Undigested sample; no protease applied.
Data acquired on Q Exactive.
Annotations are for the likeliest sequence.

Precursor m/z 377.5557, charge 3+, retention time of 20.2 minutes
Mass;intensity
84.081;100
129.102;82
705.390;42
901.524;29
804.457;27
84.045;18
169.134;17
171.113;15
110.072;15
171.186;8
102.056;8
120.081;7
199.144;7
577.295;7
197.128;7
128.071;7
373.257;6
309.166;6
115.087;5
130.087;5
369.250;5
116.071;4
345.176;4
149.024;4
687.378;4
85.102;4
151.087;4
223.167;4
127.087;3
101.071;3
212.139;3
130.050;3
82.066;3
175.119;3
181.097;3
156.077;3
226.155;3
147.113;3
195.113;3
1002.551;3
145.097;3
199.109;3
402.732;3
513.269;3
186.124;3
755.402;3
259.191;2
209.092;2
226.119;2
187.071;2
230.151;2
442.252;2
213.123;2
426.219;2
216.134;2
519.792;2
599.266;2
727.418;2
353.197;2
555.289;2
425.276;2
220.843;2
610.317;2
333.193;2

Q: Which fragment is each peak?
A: 84.081 -> immonium K-NH3, 116.071 -> y(2)-NH3(2+), 129.102 -> y(1)-H2O, 130.087 -> y(1)-NH3, 147.113 -> y(1), 212.139 -> b(2)-H2O, 213.123 -> b(2)-NH3, 230.151 -> b(2), 353.197 -> y(6)(2+), 402.732 -> y(7)(2+), 442.252 -> b(8)(2+), 555.289 -> int. PVSDR, 610.317 -> b(6)-H2O, 687.378 -> y(6)-H2O, 705.390 -> y(6), 804.457 -> y(7), 901.524 -> y(8), 1002.551 -> y(9)

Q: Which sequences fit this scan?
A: KTPVSDRVTK - almost certain

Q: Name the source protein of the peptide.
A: Albumin (ALB, P02768), residues 490 to 499.

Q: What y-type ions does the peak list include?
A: y1, y6, y7, y8 and y9.